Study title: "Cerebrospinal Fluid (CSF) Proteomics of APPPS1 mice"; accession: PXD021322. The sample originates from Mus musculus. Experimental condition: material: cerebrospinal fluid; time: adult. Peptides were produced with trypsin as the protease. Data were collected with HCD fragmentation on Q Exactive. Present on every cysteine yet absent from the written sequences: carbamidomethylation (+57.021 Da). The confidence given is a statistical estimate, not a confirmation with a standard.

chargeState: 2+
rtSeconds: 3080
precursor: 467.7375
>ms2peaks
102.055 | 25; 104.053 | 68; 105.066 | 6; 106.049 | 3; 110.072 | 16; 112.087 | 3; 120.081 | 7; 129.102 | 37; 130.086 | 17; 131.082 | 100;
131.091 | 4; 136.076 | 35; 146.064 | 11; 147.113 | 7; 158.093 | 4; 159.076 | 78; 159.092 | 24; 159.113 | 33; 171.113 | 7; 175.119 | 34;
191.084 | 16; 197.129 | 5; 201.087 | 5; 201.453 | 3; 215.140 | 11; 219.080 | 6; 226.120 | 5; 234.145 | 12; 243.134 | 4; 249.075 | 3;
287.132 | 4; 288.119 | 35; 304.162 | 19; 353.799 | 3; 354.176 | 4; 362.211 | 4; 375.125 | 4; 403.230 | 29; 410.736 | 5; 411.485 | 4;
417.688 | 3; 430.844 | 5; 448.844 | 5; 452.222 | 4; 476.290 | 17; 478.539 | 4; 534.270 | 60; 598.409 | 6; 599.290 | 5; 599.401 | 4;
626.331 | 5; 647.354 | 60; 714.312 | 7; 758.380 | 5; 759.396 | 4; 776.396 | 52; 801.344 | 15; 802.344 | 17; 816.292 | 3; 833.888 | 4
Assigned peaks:
| m/z | ion |
|---|---|
| 175.119 | y1 |
| 304.162 | y2 |
| 403.230 | y3 |
| 534.270 | y4 |
| 647.354 | y5 |
| 776.396 | y6 |
| 159.076 | b2 |
| 288.119 | b3 |
| 158.093 | y1-NH3 |
| 287.132 | y2-NH3 |
| 758.380 | y6-H2O |
| 131.082 | a2 |
| 201.087 | AE internal |
| 215.140 | EL-CO internal |
| 243.134 | EL internal |
| 102.055 | imm. E |
| 104.053 | imm. M |
| 112.087 | imm. R-NH3 |
Ranked matches:
  SAELMVER (high, 99%)
Mods: none | Molecular formula: C38H67N11O14S | Explained intensity: 61% | Cleavages seen: 6 of 7 | Observed mass: 933.460 Da | Residues the ladder does not order: S1-A2